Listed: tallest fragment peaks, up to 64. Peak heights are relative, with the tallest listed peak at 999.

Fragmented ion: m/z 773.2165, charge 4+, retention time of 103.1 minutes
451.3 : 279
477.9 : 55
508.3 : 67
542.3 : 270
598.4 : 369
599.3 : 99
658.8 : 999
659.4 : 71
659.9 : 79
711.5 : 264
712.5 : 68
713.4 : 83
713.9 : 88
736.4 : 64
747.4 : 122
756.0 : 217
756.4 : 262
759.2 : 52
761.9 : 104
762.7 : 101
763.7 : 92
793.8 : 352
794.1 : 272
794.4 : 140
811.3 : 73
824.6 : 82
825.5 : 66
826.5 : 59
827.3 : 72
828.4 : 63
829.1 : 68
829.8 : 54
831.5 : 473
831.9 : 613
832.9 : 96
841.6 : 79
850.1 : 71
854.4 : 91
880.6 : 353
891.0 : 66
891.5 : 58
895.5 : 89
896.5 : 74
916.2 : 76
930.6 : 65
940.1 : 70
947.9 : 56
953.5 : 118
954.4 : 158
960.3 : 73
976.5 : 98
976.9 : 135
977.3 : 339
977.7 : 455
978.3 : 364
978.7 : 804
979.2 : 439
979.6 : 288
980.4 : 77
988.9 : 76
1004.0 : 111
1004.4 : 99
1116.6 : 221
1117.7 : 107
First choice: (tmtpro)-VVPVRLDLTEK(tmtpro)DYEILFK(tmtpro), 0.99
Modified residues: a TMTpro tag on the N-terminus, a TMTpro tag on K11 and a TMTpro tag on K18 | Molecular formula: C126[13C]21H240N26[15N]6O38 | Error: +0.4 ppm | Share of listed intensity explained: 40% | Backbone bonds with an ion: 8 of 17 | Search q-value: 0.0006 | Order taken from the database: V1-D7, L8-E10, K11-D12
Labelled peaks:
451.3: y1
542.3: b7++
598.4: y2
599.3: y2 isotope
658.8: b12+++
711.5: y3
712.5: y3 isotope
713.9: b10++
793.8: b15+++
824.6: y4
880.6: b17+++
953.5: y5
978.7: b12-H2O++
1004.0: y11++
1116.6: y6
1117.7: y6 isotope

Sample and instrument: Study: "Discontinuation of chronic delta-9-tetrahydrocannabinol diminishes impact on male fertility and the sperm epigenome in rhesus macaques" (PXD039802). This sample is of Macaca mulatta origin. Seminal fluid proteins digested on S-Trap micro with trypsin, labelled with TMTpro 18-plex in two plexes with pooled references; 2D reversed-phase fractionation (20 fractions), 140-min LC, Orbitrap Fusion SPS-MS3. Experimental condition: run type: fraction series; material: seminal fluid; mixed conditions: pre-THC, moderate THC, heavy THC and post-discontinuation samples plus pooled reference. The protease used was trypsin. MS used: Orbitrap Fusion. Fragment masses are of low resolution, good to about 0.5 m/z.